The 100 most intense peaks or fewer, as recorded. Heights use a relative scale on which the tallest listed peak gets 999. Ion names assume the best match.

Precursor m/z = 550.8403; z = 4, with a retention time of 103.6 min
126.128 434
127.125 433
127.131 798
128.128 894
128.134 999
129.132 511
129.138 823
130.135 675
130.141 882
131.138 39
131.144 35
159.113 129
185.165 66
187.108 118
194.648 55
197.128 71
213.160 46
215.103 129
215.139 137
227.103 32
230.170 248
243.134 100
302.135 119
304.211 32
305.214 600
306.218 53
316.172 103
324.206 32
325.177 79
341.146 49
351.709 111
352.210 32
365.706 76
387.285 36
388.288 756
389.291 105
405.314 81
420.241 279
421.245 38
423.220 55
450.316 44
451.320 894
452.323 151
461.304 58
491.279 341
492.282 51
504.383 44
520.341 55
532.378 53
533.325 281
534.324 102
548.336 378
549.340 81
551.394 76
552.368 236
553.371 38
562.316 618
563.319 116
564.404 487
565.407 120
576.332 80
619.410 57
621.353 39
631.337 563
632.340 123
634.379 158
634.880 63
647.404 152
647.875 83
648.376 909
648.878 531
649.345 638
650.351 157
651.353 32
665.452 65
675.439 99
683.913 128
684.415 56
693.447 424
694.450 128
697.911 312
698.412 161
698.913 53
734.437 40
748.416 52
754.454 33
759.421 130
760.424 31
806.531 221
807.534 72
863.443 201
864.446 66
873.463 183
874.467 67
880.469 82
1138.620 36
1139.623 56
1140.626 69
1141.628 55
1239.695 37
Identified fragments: [(451.320, "y1"), (564.404, "y2"), (693.447, "y3"), (806.531, "y4"), (420.241, "b1"), (491.279, "b2"), (562.316, "b3"), (649.345, "b4"), (748.416, "b5"), (863.443, "b6"), (648.376, "b7^2"), (697.911, "b8^2"), (754.454, "b9^2"), (675.439, "y3-H2O"), (631.337, "b4-H2O"), (621.353, "a4"), (159.113, "internal-SV-CO"), (185.165, "internal-VL-CO"), (187.108, "internal-SV"), (213.160, "internal-VL"), (215.103, "internal-VD"), (215.139, "internal-LE-CO"), (243.134, "internal-LE"), (302.135, "internal-SVD"), (504.383, "internal-K[+304.2071]V-CO"), (520.341, "internal-DK[+304.2071]-CO"), (532.378, "internal-K[+304.2071]V"), (548.336, "internal-DK[+304.2071]"), (647.404, "internal-VDK[+304.2071]"), (734.437, "internal-SVDK[+304.2071]"), (305.214, "tag ion"), (126.128, "tag reporter"), (127.125, "tag reporter"), (127.131, "tag reporter"), (128.128, "tag reporter"), (128.134, "tag reporter"), (129.132, "tag reporter"), (129.138, "tag reporter"), (130.135, "tag reporter"), (130.141, "tag reporter"), (131.138, "tag reporter"), (131.144, "tag reporter"), (306.218, "tag ion iso1"), (421.245, "b1 iso1"), (452.323, "y1 iso1"), (492.282, "b2 iso1"), (549.340, "internal-DK[+304.2071] iso1"), (563.319, "b3 iso1"), (565.407, "y2 iso1"), (632.340, "b4-H2O iso1"), (648.878, "b7^2 iso1"), (650.351, "b4 iso1"), (651.353, "b4 iso2"), (694.450, "y3 iso1"), (698.412, "b8^2 iso1"), (698.913, "b8^2 iso2"), (807.534, "y4 iso1"), (864.446, "b6 iso1")]
Rank 1: [+304.2071]-DAASVDK[+304.2071]VLELK[+304.2071] (99%)
Monoisotopic mass: 2199.3296 Da
Matched intensity: 80%
Bond coverage: 11 of 11
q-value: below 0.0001
Protein: Heterogeneous nuclear ribonucleoprotein D-like (HNRNPDL, O14979)

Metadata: Origin (species): Homo sapiens. The peptides result from digestion with trypsin. The instrument in this experiment was Orbitrap Exploris 480; ions were fragmented by HCD.